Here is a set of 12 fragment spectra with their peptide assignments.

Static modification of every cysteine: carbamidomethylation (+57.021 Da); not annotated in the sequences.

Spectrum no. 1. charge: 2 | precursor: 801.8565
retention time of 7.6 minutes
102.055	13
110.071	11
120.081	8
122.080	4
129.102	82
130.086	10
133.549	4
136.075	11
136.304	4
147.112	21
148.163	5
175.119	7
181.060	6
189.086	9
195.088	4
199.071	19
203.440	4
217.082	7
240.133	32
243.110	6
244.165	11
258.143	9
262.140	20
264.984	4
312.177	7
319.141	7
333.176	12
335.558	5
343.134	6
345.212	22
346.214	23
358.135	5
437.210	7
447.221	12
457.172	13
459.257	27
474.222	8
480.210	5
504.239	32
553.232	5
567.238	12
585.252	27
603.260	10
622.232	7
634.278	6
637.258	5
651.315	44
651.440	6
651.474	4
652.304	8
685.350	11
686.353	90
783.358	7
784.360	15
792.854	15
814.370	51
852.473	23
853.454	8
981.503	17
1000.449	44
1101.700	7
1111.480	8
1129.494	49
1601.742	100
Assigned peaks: y1 +K 147.112, y2 +D 262.140, y3 +A 333.176, y4 +N 447.221, y5 +G 504.239, y6 +F 651.315, y7 +Y 814.370, y8 +W 1000.449, y9 +E 1129.494, b2 +ES 217.082, b4 +EK 474.222, b5 +E 603.260, y1-H2O 129.102, y1-NH3 130.086, y6-NH3 634.278, y9-H2O 1111.480, b2-H2O 199.071, b5-H2O 585.252, a1 102.055, a2 189.086, precursor-H2O^2 792.854, internal EK-H2O 240.133, internal GNA 243.110, internal EK 258.143, internal FGN 319.141, internal GNAD 358.135, Imm-F 120.081, Imm-Y 136.075
Top candidate: ESEKEWYFGNADK - 99%
Molecular formula: C72H99N17O25; Calculated monoisotopic mass: 1601.6998 Da; Error: -0.8 ppm; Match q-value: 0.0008

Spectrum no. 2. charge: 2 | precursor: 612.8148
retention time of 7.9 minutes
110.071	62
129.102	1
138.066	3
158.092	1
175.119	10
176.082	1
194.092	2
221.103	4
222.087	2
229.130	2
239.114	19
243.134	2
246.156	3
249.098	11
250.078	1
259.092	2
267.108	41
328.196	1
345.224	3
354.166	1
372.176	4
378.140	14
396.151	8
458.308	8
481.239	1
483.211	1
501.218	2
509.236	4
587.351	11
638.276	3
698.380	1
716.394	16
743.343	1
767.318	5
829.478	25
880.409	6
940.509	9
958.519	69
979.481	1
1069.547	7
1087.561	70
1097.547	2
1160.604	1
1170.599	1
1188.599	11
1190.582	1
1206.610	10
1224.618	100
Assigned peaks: y1 +R 175.119, y2 +A 246.156, y3 +V 345.224, y4 +L 458.308, y5 +E 587.351, y6 +E 716.394, y7 +L 829.478, y8 +E 958.519, y9 +E 1087.561, b2 +HE 267.108, b3 +E 396.151, b4 +L 509.236, b5 +E 638.276, b6 +E 767.318, b7 +L 880.409, b8 +V 979.481, y1-NH3 158.092, y2-NH3 229.130, y3-NH3 328.196, y6-H2O 698.380, y8-H2O 940.509, y9-H2O 1069.547, b2-H2O 249.098, b3-H2O 378.140, b8-H2O^2 481.239, a2 239.114, precursor 1224.618, internal EL 243.134, internal EE 259.092, internal EEL-H2O 354.166, internal EEL 372.176, internal EELE 501.218, Imm-H 110.071
Top candidate: HEELEELVAR - 99%
Molecular formula: C52H85N15O19; Calculated monoisotopic mass: 1223.6146 Da; Error: +0.4 ppm; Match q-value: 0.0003

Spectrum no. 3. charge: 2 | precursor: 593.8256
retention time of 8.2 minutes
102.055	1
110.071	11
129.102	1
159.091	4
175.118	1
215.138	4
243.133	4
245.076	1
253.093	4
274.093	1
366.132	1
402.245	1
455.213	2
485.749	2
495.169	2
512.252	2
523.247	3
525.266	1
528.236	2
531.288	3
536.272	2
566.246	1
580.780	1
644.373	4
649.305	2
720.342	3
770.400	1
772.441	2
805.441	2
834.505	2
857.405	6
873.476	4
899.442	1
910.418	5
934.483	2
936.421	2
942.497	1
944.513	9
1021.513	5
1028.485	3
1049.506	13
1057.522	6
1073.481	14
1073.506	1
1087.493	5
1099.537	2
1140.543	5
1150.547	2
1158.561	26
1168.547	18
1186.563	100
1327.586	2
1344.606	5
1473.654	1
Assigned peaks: y1 +R 175.118, y4 +GVA 402.245, y5 +E 531.288, y6 +L 644.373, y8 +TQ 873.476, y9 +A 944.513, b2 +LE 243.133, b5-H2O 525.266, a2 215.138, Imm-E 102.055
Top candidate: LEATQLEGVAR - 90%
Molecular formula: C50H87N15O18; Calculated monoisotopic mass: 1185.6354 Da; Error: +1.1 ppm; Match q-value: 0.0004

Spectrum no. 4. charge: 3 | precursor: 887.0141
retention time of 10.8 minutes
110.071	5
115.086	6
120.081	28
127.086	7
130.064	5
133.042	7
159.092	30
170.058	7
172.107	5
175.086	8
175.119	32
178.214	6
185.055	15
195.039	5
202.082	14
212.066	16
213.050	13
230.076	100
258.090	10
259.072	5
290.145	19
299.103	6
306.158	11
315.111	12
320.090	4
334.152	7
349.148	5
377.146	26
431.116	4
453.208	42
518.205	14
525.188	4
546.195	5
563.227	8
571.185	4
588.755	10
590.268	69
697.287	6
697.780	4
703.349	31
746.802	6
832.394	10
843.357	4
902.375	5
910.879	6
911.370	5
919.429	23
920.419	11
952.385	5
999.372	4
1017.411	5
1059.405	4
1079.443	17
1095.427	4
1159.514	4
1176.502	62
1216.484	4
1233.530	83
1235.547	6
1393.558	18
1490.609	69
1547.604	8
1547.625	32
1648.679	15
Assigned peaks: y1 +R 175.119, y2 +D 290.145, y3 +Y 453.208, y4 +H 590.268, y5 +I 703.349, y6 +E 832.394, y7 +S 919.429, y8 +C 1079.443, y9 +P 1176.502, y9^2 588.755, y10 +G 1233.530, y11 +C 1393.558, y11^2 697.287, y12 +P 1490.609, y13 +G 1547.625, y14 +T 1648.679, y16^2 +GD 910.879, b2 +DN 230.076, b3 +F 377.146, b4 +W 563.227, y10-NH3 1216.484, b2-H2O 212.066, b2-NH3 213.050, b4-NH3 546.195, a2 202.082, a3 349.148, internal PC 258.090, internal FW-CO 306.158, internal GPC 315.111, internal M[Oxidation]GD 320.090, internal FW 334.152, Imm-H 110.071, Imm-F 120.081, Imm-C(cam) 133.042, Imm-W 159.092
Top candidate: DNFWEM[Oxidation]GDTGPCGPCSEIHYDR - 99%
Molecular formula: C111H155N31O40S3; Calculated monoisotopic mass: 2658.0210 Da; Error: -0.2 ppm; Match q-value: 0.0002

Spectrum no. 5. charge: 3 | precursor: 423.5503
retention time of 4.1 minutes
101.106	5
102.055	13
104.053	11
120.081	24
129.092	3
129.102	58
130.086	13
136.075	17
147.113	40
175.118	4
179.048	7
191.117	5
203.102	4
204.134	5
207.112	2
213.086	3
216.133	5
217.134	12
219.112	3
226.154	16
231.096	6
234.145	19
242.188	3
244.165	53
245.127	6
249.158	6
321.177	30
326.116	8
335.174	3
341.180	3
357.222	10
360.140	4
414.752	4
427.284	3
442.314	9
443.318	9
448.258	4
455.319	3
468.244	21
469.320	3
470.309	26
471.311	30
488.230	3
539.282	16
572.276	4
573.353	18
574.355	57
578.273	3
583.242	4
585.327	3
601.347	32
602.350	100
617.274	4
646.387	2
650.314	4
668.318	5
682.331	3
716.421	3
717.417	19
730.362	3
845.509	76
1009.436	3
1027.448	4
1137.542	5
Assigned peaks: y1 +K 147.113, y2 +S 234.145, y3 +S 321.177, y4 +F 468.244, y5 +A 539.282, y6 +E 668.318, y9 +TEE 1027.448, y10^2 +K 578.273, b2 +IK 242.188, b6 730.362, y1-H2O 129.102, y1-NH3 130.086, y2-H2O 216.133, y6-H2O 650.314, y9-H2O 1009.436, y10-H2O 1137.542, internal TEE 360.140, Imm-K 101.106, Imm-E 102.055, Imm-F 120.081
Top candidate: IKTEEEAFSSK - 99%
Molecular formula: C55H89N13O21; Calculated monoisotopic mass: 1267.6296 Da; Error: -0.4 ppm; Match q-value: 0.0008

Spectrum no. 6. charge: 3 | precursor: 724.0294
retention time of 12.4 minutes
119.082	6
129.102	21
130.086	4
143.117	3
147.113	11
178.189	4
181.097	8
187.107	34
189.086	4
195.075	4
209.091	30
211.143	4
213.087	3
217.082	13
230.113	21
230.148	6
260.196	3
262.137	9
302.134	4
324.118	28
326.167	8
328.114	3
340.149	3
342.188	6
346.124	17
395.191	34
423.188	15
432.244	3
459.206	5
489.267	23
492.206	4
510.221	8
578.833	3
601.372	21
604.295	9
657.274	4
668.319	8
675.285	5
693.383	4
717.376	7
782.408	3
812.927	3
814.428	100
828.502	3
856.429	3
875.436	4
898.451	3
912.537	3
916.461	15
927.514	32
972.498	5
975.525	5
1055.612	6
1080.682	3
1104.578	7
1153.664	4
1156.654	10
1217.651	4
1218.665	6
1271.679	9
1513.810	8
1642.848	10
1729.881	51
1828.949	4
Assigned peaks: y1 +K 147.113, y2 +D 262.137, y4 +GL 432.244, y5 +G 489.267, y6 +D 604.295, y7 +L 717.376, y8 +P 814.428, y9 +L 927.514, y10 +K 1055.612, y11 +T 1156.654, y11^2 578.833, y12 +D 1271.679, y14 +EL 1513.810, y15 +E 1642.848, y16 +S 1729.881, y17 +V 1828.949, y18^2 +D 972.498, b6 657.274, y1-H2O 129.102, y1-NH3 130.086, y15-H2O^2 812.927, y16-H2O^2 856.429, b2-H2O 209.091, b3-H2O 324.118, b4-H2O 423.188, b5-H2O 510.221, internal VS 187.107, internal SE-CO 189.086, internal LP 211.143, internal PD 213.087, internal SE 217.082, internal TK 230.148, internal DVS 302.134, internal SEE-H2O 328.114, internal SEE 346.124, internal SEEL 459.206
Top candidate: EPDVSEELDTKLPLDGGLDK - 99%
Molecular formula: C93H152N22O37; Calculated monoisotopic mass: 2169.0689 Da; Error: -1.2 ppm; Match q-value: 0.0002

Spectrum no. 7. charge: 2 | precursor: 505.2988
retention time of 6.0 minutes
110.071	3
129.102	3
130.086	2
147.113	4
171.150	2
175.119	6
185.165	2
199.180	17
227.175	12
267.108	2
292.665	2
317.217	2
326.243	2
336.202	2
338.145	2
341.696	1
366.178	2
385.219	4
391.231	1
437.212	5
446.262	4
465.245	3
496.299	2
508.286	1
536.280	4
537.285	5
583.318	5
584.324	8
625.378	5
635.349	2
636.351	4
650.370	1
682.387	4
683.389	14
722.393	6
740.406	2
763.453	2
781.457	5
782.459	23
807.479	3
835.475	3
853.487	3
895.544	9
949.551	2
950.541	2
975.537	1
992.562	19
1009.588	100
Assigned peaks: y1 +R 175.119, y5 625.378, y6 +D 740.406, y7 +L 853.487, b3 +RLD 385.219, b6 +LSH 722.393, b7 +L 835.475, a7 807.479, precursor 1009.588, Imm-H 110.071
Top candidate: RLDLSHLR - 90%
Molecular formula: C43H76N16O12; Calculated monoisotopic mass: 1008.5829 Da; Error: +0.2 ppm; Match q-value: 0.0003

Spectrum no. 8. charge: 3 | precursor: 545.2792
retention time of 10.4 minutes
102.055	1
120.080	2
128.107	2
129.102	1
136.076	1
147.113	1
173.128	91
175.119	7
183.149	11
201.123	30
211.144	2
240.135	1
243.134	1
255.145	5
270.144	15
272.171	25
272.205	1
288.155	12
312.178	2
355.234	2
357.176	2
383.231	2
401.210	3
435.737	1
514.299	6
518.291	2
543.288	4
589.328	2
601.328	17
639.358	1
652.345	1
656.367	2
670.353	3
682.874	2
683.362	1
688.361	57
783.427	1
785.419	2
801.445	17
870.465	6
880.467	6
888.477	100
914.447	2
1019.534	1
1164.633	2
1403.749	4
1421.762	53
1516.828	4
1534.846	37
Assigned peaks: y1 +K 147.113, y5 518.291, y6 +A 589.328, b5 543.288, b6 +L 656.367, b7 +E 785.419, b8 +E 914.447, y1-H2O 129.102, Imm-E 102.055
Top candidate: RSAIDLEEMASGLNK - 90%
Molecular formula: C67H116N20O25S; Calculated monoisotopic mass: 1632.8141 Da; Error: +1.0 ppm; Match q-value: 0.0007

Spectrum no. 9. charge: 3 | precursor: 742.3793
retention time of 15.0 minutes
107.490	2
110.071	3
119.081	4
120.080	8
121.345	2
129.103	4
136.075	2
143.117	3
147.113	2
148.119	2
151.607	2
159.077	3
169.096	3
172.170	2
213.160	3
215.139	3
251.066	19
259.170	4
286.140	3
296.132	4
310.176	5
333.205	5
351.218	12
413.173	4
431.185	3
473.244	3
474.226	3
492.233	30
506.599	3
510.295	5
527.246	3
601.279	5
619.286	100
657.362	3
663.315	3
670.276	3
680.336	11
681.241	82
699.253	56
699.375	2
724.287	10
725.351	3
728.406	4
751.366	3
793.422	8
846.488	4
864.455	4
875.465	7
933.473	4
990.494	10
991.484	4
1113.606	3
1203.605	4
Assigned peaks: y1 +K 147.113, y2 +Y 310.176, y4 +SL 510.295, y5 +F 657.362, y6 +A 728.406, y7 +F 875.465, y8 +D 990.494, y10 +NV 1203.605, b2 +GT 159.077, b3 +H 296.132, b7 680.336, b8 +L 793.422, b9 +A 864.455, y1-H2O 129.103, b10-H2O 933.473, Imm-H 110.071, Imm-F 120.080, Imm-Y 136.075
Top candidate: GTHVDLGLASANVDFAFSLYK - 99%
Molecular formula: C102H153N25O31; Calculated monoisotopic mass: 2224.1164 Da; Error: -0.2 ppm; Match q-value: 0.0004

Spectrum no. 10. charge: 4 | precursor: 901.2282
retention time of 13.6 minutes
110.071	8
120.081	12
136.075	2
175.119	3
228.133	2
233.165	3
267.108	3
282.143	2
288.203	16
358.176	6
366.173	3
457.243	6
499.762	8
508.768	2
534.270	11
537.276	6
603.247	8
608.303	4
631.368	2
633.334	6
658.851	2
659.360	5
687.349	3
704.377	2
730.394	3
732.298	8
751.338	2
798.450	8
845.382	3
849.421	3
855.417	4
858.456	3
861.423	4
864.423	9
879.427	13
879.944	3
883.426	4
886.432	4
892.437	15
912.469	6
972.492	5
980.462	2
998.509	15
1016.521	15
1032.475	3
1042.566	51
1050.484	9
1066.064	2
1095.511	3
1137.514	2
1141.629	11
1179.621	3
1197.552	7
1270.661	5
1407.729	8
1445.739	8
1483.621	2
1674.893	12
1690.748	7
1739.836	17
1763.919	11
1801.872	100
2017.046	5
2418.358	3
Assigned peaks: y1 +R 175.119, y2 +I 288.203, y7 798.450, y9 +PF 1042.566, y10 +V 1141.629, y11 +E 1270.661, y12 +H 1407.729, y12^2 704.377, y15 +PAV 1674.893, y18 +NLD 2017.046, b6 659.360, b7 +A 730.394, b8 +Q 858.456, b10 +GT 1016.521, b10^2 508.768, b13^2 +PPY 687.349, b10-H2O 998.509, b10-H2O^2 499.762, a6 631.368, internal PPY 358.176, internal VHE 366.173, internal PPYV 457.243, internal PAVHE 534.270, internal PAVHEV 633.334, Imm-H 110.071, Imm-F 120.081, Imm-Y 136.075
Top candidate: LTGHLHAQGTPPYVINLDPAVHEVPFPANIDIR - 90%
Molecular formula: C165H253N45O46; Calculated monoisotopic mass: 3600.8841 Da; Error: -0.1 ppm; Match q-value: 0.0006

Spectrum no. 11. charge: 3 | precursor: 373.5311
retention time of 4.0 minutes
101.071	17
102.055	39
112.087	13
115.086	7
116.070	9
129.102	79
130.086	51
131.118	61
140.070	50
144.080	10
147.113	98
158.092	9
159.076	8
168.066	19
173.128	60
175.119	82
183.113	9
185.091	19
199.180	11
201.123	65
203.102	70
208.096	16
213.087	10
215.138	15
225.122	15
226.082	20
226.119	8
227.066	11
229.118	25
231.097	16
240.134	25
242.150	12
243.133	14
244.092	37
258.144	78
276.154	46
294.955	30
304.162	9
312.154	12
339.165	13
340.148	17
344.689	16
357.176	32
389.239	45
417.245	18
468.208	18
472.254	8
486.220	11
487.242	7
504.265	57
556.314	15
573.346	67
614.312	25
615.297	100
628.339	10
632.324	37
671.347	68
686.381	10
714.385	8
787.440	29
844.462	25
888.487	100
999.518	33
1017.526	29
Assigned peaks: y1 +R 175.119, y2 +E 304.162, y3 +L 417.245, y4 +R 573.346, y5^2 +D 344.689, y6 +V 787.440, y7 +T 888.487, y8 +E 1017.526, b2 +TE 231.097, y1-NH3 158.092, y4-NH3 556.314, y5-NH3 671.347, y8-H2O 999.518, b2-H2O 213.087, a2 203.102, internal TVDR 472.254, Imm-E 102.055, Imm-R-NH3 112.087
Top candidate: TETVDRLER - 99%
Molecular formula: C45H79N15O18; Calculated monoisotopic mass: 1117.5728 Da; Error: -1.1 ppm; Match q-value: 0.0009

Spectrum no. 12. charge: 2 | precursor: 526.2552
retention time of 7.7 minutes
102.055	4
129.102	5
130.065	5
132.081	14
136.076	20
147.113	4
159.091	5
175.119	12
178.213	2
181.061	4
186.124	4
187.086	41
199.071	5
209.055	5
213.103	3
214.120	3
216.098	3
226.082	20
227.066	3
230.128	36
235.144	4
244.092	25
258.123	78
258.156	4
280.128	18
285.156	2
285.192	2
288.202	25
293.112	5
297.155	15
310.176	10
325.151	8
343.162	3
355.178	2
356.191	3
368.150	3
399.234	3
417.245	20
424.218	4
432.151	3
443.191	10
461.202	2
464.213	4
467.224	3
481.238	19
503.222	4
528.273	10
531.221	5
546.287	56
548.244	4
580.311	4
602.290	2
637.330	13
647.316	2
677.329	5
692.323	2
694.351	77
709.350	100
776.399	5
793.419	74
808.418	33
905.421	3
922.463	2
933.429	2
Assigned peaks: y1 +R 175.119, y2 +L 288.202, y3 +E 417.245, y4 +E 546.287, y5 +Y 709.350, y5^2 355.178, y6 +V 808.418, y7 +N 922.463, b2 +EN 244.092, b3 +V 343.162, y3-H2O 399.234, y4-H2O 528.273, y5-NH3 692.323, b2-H2O 226.082, b2-NH3 227.066, b3-H2O 325.151, a1 102.055, a2 216.098, internal NV-CO 186.124, internal NV 214.120, internal YE 293.112, Imm-Y 136.076
Top candidate: ENVYEELR - 99%
Molecular formula: C45H70N12O17; Calculated monoisotopic mass: 1050.4982 Da; Error: -2.2 ppm; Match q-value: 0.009

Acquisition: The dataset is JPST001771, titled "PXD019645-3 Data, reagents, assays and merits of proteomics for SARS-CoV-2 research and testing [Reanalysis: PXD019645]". Cleavage enzyme: trypsin. Data were collected on Orbitrap Fusion Lumos.